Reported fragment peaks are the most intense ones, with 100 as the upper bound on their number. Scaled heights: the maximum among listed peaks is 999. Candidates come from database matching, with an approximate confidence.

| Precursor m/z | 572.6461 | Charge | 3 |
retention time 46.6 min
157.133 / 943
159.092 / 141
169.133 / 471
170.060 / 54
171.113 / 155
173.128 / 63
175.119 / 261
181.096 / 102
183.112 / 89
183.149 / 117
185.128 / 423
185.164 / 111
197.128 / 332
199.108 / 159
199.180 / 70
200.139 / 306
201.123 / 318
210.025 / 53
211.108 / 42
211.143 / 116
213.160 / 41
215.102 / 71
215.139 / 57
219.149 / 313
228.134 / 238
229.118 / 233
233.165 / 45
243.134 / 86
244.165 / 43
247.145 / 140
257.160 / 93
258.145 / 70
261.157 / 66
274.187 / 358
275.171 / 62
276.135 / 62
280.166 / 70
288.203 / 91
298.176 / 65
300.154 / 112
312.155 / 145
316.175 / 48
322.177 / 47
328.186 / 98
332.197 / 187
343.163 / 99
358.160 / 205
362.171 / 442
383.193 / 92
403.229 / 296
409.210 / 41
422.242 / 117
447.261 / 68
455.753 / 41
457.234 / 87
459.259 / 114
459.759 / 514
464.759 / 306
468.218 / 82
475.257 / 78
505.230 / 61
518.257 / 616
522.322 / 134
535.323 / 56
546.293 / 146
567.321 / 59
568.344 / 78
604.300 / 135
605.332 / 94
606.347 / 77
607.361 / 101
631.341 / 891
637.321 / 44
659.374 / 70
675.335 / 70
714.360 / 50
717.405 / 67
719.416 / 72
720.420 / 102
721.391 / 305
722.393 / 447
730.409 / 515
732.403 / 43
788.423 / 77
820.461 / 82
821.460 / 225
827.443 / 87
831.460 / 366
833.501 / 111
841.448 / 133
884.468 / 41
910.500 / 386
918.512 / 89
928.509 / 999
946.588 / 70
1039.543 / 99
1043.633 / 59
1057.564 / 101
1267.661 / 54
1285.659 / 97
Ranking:
* AIFVDLEPTVIDEVR - almost certain
Elemental formula: C78H126N18O25 | Theoretical neutral mass: 1714.9142 Da | Precursor mass error: +1.3 ppm | Intensity explained: 60% | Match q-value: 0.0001 | Measured neutral mass: 1714.916 Da
Explained peaks: y8 (928.509), a2 (157.133), y5 (631.341), y4 (518.257), y6 (730.409), int FVD (362.171), b2 (185.128), y8-18 (910.500), y7 (831.460), y2 (274.187), int TV (201.123), int FV-28 (219.149), y8^2 (464.759), y3 (403.229), y1 (175.119), int DL (229.118), int DLE (358.160), b3 (332.197), int PT (199.108), int PT-28 (171.113), b5 (546.293), int FV (247.145), int VI-28 (185.164), int PT-18 (181.096), y9-18 (1039.543), int VDL (328.186), y11 (1285.659), y2-17 (257.160), int TV-18 (183.112), int LE (243.134), int IFVD (475.257), b7 (788.423), int VD (215.102), b6 (659.374), int PTV-18 (280.166), int IF (261.157), int PTV (298.176), int TV-28 (173.128), int LE-28 (215.139), y11-18 (1267.661), y5^2 (316.175), int IF-28 (233.165), int VI (213.160), y8-18^2 (455.753)

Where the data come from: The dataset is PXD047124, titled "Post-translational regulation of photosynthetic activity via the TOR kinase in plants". The sample was prepared from Nicotiana benthamiana. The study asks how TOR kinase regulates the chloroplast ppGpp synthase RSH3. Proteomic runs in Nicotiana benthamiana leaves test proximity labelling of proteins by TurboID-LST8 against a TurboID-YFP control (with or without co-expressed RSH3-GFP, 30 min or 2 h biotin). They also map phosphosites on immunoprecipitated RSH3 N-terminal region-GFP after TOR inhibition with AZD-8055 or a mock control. Recorded for this sample: material: leaf; treatment: biotin labelling; time: 2 h; extract: streptavidin enrichment of biotinylated proteins. Digest: trypsin. Spectra were recorded on Q Exactive using HCD fragmentation.